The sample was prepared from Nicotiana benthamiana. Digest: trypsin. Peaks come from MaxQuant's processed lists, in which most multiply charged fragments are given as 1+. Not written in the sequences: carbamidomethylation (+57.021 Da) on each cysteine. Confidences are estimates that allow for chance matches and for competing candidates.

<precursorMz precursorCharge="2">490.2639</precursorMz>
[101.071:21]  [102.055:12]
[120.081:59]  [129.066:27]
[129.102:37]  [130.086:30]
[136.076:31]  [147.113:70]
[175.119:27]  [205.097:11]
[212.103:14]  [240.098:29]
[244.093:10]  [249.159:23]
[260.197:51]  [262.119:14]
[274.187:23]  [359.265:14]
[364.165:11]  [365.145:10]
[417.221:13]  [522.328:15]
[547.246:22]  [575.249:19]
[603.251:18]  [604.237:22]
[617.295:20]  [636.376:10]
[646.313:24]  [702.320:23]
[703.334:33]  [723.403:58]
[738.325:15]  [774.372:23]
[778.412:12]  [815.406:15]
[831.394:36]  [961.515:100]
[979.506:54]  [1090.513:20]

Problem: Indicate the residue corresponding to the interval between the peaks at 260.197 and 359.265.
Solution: The step is 99.068; valine (V) has residue mass 99.068 and matches it.

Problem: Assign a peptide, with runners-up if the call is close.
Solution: QQSNYVLK (99%)

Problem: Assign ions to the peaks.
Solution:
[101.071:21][a1+]  [102.055:12][unknown]
[120.081:59][unknown]  [129.066:27][unknown]
[129.102:37][y1-H2O+]  [130.086:30][y1-NH3+]
[136.076:31][Imm-Y]  [147.113:70][y1+]
[175.119:27][unknown]  [205.097:11][unknown]
[212.103:14][unknown]  [240.098:29][b2-NH3+]
[244.093:10][unknown]  [249.159:23][unknown]
[260.197:51][y2+]  [262.119:14][unknown]
[274.187:23][unknown]  [359.265:14][y3+]
[364.165:11][unknown]  [365.145:10][internal-SNY]
[417.221:13][unknown]  [522.328:15][y4+]
[547.246:22][unknown]  [575.249:19][unknown]
[603.251:18][b5-H2O+]  [604.237:22][b5-NH3+]
[617.295:20][unknown]  [636.376:10][y5+]
[646.313:24][unknown]  [702.320:23][b6-H2O+]
[703.334:33][unknown]  [723.403:58][y6+]
[738.325:15][unknown]  [774.372:23][unknown]
[778.412:12][unknown]  [815.406:15][b7-H2O+]
[831.394:36][unknown]  [961.515:100][unknown]
[979.506:54][unknown]  [1090.513:20][unknown]

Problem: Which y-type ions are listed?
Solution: y1, y2, y3, y4, y5 and y6.

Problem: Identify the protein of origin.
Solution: Peptidyl-prolyl cis-trans isomerase (LOC104232804, A0A1U7X0M9, Nicotiana sylvestris), residues 426 to 433 (not unique: other genes encoding it, 2).